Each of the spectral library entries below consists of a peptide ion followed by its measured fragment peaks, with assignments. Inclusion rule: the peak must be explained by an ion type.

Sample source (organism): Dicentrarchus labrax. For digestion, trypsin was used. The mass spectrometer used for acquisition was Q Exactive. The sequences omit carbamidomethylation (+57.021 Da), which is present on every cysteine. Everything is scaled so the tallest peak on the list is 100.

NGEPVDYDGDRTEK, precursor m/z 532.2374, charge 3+
129.103 <47> (y1-18)
130.087 <19> (y1-17)
136.076 <20> (immonium Y)
144.077 <17> (a2)
147.113 <22> (y1)
155.046 <18> (b2-17)
169.134 <100> (internal-PV-28)
172.072 <60> (b2)
197.129 <37> (internal-PV)
199.109 <15> (internal-EP-28)
227.104 <18> (internal-EP)
284.089 <32> (b3-17)
301.115 <44> (b3)
312.157 <37> (internal-PVD)
492.227 <11> (y8(2+))
549.742 <13> (y9(2+))
599.274 <24> (y10(2+))
647.801 <42> (y11(2+))
705.355 <43> (y6)
820.380 <35> (y7)
983.446 <40> (y8)
1098.475 <60> (y9)
1197.542 <19> (y10)
Posterior probability: 0.99

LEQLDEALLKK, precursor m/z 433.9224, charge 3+
101.071 <30> (immonium Q)
102.055 <40> (immonium E)
129.102 <100> (y1-18)
130.087 <25> (y1-17)
147.113 <36> (y1)
201.124 <26> (internal-LD-28)
215.139 <63> (a2)
225.123 <10> (b2-18)
229.119 <9> (internal-LD)
240.098 <27> (internal-EQ-18)
242.186 <13> (internal-LK)
243.134 <23> (b2)
245.077 <15> (internal-DE)
258.109 <9> (internal-EQ)
275.208 <36> (y2)
316.113 <14> (internal-DEA)
371.193 <14> (b3)
388.292 <30> (y3)
429.199 <16> (internal-LDEA)
501.376 <19> (y4)
520.311 <15> (y9-18(2+))
520.805 <19> (y9-17(2+))
572.413 <22> (y5)
701.456 <19> (y6)
816.483 <31> (y7)
929.564 <18> (y8)
Posterior probability: 0.99

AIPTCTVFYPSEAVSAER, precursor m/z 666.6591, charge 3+
143.118 <10> (internal-AV-28)
157.097 <10> (internal-PS-28)
157.133 <43> (a2)
167.081 <11> (internal-PS-18)
171.113 <11> (internal-AV)
175.119 <20> (y1)
185.092 <13> (internal-PS)
185.128 <11> (b2)
199.108 <8> (internal-PT)
296.124 <16> (internal-PSE-18)
314.134 <8> (internal-PSE)
341.127 <12> (internal-PTC-18)
359.138 <12> (internal-PTC)
375.198 <9> (y3)
385.171 <11> (internal-PSEA)
460.186 <13> (internal-PTCT)
462.230 <47> (y4)
473.235 <25> (y9(2+))
559.254 <18> (internal-PTCTV)
561.298 <36> (y5)
632.336 <48> (y6)
706.322 <30> (internal-PTCTVF)
743.371 <6> (b7)
761.377 <31> (y7)
848.410 <59> (y8)
927.452 <16> (y9-18)
945.462 <100> (y9)
1108.526 <15> (y10)
1255.594 <19> (y11)
Posterior probability: 0.99